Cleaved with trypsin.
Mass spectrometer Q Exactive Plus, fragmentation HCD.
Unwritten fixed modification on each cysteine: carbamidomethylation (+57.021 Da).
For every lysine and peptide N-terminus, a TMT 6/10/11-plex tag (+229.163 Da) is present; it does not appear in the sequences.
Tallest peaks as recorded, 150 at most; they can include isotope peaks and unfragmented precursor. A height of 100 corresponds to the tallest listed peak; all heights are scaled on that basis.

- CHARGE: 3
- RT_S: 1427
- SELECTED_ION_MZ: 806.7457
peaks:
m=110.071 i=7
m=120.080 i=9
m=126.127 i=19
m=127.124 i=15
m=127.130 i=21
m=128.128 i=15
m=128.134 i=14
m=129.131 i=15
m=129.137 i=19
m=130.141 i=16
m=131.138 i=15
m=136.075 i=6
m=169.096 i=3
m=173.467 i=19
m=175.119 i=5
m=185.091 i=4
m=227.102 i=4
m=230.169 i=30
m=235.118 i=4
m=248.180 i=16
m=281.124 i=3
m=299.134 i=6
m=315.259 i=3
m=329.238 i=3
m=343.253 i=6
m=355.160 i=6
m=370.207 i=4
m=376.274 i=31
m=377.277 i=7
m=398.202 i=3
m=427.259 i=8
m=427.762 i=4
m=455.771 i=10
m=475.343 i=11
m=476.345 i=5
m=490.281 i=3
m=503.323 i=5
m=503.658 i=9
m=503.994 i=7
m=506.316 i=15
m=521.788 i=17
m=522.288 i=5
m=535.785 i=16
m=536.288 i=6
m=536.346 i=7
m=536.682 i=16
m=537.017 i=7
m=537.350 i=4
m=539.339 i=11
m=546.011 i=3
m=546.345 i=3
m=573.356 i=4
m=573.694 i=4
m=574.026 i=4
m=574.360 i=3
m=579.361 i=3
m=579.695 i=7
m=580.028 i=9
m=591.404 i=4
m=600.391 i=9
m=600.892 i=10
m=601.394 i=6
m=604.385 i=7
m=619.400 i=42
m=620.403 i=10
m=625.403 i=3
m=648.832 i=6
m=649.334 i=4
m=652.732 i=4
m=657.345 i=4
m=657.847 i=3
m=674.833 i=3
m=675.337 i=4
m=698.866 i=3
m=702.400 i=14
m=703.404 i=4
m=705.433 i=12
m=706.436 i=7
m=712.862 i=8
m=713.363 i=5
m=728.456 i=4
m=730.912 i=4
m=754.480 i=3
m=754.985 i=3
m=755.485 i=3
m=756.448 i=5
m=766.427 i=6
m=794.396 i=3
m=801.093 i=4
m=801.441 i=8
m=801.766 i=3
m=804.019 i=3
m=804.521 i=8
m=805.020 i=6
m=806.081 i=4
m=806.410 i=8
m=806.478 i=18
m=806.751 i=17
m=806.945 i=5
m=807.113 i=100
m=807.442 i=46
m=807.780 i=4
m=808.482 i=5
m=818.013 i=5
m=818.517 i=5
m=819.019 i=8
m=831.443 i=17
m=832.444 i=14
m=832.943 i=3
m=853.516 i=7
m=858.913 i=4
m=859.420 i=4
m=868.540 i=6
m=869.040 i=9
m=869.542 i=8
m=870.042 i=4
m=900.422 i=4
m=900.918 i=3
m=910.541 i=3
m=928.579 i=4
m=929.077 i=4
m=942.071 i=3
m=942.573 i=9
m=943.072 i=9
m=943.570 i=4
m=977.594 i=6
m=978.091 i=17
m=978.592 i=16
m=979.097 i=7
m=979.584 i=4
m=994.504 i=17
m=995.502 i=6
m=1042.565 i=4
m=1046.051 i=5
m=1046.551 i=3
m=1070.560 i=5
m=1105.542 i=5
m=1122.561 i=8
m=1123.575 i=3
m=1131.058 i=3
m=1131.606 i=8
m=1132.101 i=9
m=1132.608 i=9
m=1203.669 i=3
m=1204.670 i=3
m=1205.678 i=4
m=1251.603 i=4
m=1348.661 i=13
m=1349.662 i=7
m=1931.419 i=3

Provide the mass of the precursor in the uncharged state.
(m/z − 1.00728) × 3 = 2417.215 Da.

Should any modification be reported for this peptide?
The answer is no.

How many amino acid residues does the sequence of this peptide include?
The peptide has 15 residues.

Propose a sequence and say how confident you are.
IYIPHGCPEQYEYYK
Assignment confidence: 99%

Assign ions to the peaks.
110.071,imm(H)
126.127,reporter
127.124,reporter
127.130,reporter
128.128,reporter
128.134,reporter
129.131,reporter
129.137,reporter
130.141,reporter
131.138,reporter
136.075,imm(Y)
230.169,tag ion
315.259,a1
343.253,b1
355.160,internal-PEQ
376.274,y1
377.277,y1 iso1
427.259,b5(2+)
427.762,b5(2+) iso1
455.771,b6(2+)
506.316,b2
535.785,b7(2+)
536.288,b7(2+) iso1
539.339,y2
591.404,a3
619.400,b3
620.403,b3 iso1
648.832,b9(2+)
649.334,b9(2+) iso1
674.833,y8(2+)
675.337,y8(2+) iso1
702.400,y3
703.404,y3 iso1
712.862,b10(2+)
713.363,b10(2+) iso1
794.396,b11(2+)
831.443,y4
832.444,y4 iso1
853.516,b5
858.913,b12(2+)
859.420,b12(2+) iso1
900.422,y12(2+)
900.918,y12(2+) iso1
910.541,b6
994.504,y5
995.502,y5 iso1
1042.565,a7
1070.560,b7
1105.542,y6-NH3
1122.561,y6
1123.575,y6 iso1
1251.603,y7
1348.661,y8
1349.662,y8 iso1

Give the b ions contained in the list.
b1, b2, b3, b5, b6, b7, b9, b10, b11 and b12.

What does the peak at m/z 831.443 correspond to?
You are looking at y4 at m/z 831.443, which corresponds to the last 4 residues (EYYK), charge 1+.

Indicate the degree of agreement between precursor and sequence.
Since the calculated m/z is 806.7450, the error works out to +0.9 ppm.